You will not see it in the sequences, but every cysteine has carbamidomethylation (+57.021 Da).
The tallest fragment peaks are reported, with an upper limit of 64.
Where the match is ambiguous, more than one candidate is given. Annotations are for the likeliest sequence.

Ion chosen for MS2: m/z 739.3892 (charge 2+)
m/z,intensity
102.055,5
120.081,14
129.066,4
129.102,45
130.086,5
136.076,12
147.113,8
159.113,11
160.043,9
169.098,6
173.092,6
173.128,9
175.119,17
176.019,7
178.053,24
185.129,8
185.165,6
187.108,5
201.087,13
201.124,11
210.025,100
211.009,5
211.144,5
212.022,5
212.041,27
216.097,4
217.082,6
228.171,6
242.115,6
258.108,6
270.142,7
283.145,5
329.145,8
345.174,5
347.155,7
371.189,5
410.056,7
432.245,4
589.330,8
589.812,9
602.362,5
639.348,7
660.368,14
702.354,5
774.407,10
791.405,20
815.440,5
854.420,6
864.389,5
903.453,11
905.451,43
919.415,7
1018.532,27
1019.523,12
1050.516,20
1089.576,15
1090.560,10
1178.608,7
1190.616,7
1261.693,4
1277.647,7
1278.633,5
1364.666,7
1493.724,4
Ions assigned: y1 175.119 | y5 589.330 | y6 660.368 | y7 791.405 | y8 905.451 | y9 1018.532 | y10 1089.576 | y11 1190.616 | y12 1277.647 | y13 1364.666 | b2 201.124 | b3-H2O 270.142 | b4-H2O 371.189 | a2 173.128 | SSTA internal 347.155 | immonium E 102.055
Putative peptide: ISSTALNMASEVVR - almost certain
Chemical formula: C61H108N18O22S
Calculated mass: 1476.7606 Da
Mass error: +2.2 ppm
Observed mass: 1476.764 Da
Apparently also in the isolation window: AEVKFEGDTLVNR [z=2] - b2 201.087 | y5 602.362 | y7 774.407 | y8 903.453 | y9 1050.516 | y10 1178.608

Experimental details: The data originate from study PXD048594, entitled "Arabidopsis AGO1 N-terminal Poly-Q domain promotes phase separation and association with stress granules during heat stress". The sample material stems from Arabidopsis thaliana. Recorded for this sample: material: seedlings, GFP immunoprecipitate. Protein cleavage by trypsin. The instrument in this experiment was Q Exactive Plus.